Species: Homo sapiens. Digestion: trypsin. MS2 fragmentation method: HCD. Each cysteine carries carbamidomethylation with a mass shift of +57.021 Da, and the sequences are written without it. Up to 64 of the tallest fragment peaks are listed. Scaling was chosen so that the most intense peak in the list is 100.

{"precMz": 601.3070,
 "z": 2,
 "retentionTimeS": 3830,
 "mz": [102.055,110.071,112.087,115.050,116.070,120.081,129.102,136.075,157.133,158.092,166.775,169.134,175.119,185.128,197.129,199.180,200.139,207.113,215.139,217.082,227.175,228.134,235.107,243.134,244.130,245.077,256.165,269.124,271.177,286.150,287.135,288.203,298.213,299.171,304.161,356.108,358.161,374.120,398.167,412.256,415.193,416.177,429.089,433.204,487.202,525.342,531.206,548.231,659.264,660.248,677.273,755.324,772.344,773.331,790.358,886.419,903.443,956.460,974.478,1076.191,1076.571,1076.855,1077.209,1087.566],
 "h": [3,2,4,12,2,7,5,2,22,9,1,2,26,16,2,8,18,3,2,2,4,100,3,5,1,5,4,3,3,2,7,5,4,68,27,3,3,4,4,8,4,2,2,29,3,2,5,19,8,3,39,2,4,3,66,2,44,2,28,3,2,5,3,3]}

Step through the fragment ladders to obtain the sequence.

With m/z 601.3070 and charge 2+, the precursor has a neutral mass of 1200.599 Da.

Start at 19.018 (water plus a proton) and follow the y series from the C-terminus:
y1 175.119: +156.101 = R
y2 304.161: +129.042 = E
y3 433.204: +129.043 = E
y4 548.231: +115.027 = D
y5 677.273: +129.042 = E
y6 790.358: +113.085 = L/I
y7 903.443: +113.085 = L/I
y8 974.478: +71.035 = A
y9 1087.566: +113.088 = L/I
Last y -> MH+ (whole peptide): 114.04 = a gap consistent with N, or G + G

The b ladder begins at 1.007 (a proton) and is read from the N-terminus:
b? 115.050: +114.043 = a gap consistent with N, or G + G
b? 228.134: +113.084 = L/I
b? 299.171: +71.037 = A
b? 412.256: +113.085 = L/I
b? 525.342: +113.086 = L/I

The steps fix <114.043>LALLEDEER, where a mass stands for residues that they leave open. I and L are not distinguished.

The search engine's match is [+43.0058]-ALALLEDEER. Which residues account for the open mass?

- [+43.0058]-A: calculated 114.043, observed 114.043
The peptide's calculated mass is 1200.599 Da.

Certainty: very strong, 99%
Assigned peaks: y1 (175.119), y2 (304.161), y3 (433.204), y4 (548.231), y5 (677.273), y6 (790.358), y7 (903.443), y8 (974.478), y9 (1087.566), b1 (115.050), b2 (228.134), b3 (299.171), b4 (412.256), b5 (525.342), y1-NH3 (158.092), y2-H2O (286.150), y2-NH3 (287.135), y3-H2O (415.193), y3-NH3 (416.177), y4-NH3 (531.206), y5-H2O (659.264), y5-NH3 (660.248), y6-H2O (772.344), y6-NH3 (773.331), y7-NH3 (886.419), y8-H2O (956.460), a2 (200.139), a3 (271.177), internal LA-CO (157.133), internal LA (185.128), internal LL-CO (199.180), internal LE-CO (215.139), internal ED-CO (217.082), internal LL (227.175), internal LE (243.134), internal ED (245.077), internal LAL (298.213), internal EDE-H2O (356.108), internal LED (358.161), internal EDE (374.120), internal LEDE (487.202), E immonium (102.055), R-NH3 immonium (112.087)